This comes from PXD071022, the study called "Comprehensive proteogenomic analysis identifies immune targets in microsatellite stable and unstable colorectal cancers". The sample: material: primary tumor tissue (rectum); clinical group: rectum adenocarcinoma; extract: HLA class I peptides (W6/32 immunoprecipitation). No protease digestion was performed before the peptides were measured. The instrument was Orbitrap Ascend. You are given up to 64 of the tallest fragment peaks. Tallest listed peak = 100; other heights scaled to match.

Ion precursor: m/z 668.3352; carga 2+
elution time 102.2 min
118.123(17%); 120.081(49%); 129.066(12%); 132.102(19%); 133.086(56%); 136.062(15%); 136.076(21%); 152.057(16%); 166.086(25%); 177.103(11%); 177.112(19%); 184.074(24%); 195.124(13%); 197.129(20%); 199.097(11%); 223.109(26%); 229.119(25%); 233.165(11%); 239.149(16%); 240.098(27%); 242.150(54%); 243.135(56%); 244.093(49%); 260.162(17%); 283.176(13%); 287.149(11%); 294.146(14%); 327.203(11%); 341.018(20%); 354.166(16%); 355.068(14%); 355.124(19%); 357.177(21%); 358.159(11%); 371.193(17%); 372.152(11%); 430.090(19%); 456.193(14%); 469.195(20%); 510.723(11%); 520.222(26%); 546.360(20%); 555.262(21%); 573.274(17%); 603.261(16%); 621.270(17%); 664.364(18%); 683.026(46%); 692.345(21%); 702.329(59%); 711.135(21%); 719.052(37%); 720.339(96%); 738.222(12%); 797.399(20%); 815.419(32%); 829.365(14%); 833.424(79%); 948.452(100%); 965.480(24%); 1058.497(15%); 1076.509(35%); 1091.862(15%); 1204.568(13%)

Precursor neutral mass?
The calculation (m/z − 1.00728) × 2 returns 1334.656 Da.

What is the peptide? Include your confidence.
{"FPMGSTVLDQQL": "almost certain, 98%"}

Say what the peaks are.
132.10 [y1 +L], 260.16 [y2 +Q], 520.22 [b5], 621.27 [b6 +T], 720.34 [b7 +V], 833.42 [b8 +L], 948.45 [b9 +D], 1076.51 [b10 +Q], 1204.57 [b11 +Q], 242.15 [y2-H2O], 243.14 [y2-NH3], 371.19 [y3-NH3], 358.16 [b3-H2O], 603.26 [b6-H2O], 702.33 [b7-H2O], 815.42 [b8-H2O], 1058.50 [b10-H2O], 692.35 [a7], 229.12 [LD internal], 244.09 [DQ internal], 357.18 [LDQ internal], 372.15 [DQQ internal], 573.27 [PMGSTV internal], 120.08 [F immonium]